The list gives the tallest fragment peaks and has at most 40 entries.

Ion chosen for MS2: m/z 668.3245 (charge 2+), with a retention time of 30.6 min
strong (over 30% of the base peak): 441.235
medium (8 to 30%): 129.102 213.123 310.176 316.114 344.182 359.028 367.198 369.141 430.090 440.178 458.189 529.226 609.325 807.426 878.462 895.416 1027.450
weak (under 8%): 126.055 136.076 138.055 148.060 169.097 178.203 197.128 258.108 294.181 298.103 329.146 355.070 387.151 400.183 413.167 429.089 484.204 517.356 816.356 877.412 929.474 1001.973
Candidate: EDAAAAPTPAPPVE (confident)
Elemental formula: C58H90N14O22 | Monoisotopic mass: 1334.6354 Da | Precursor mass error: -0.7 ppm | Explained intensity: 64% | Cleavages seen: 8 of 13 | Organism: Physcomitrium patens | Measured neutral mass: 1334.634 Da
Marked peaks:
ion	m/z
y1	148.060
int AP	169.097
int PV	197.128
int DAA	258.108
int PPV	294.181
b3-H2O	298.103
b3	316.114
int DAAA	329.146
y3	344.182
int APTP	367.198
b4-H2O	369.141
b4	387.151
b5-H2O	440.178
y4	441.235
b5	458.189
b6	529.226
y6	609.325
y8	807.426
b10-H2O	877.412
y9	878.462
b10	895.416

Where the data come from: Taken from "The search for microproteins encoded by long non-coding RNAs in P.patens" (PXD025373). The analysed material came from Physcomitrium patens. Digestion: none; peptides measured without protease treatment. The fragmentation method was HCD, and the measurements were made on Q Exactive HF.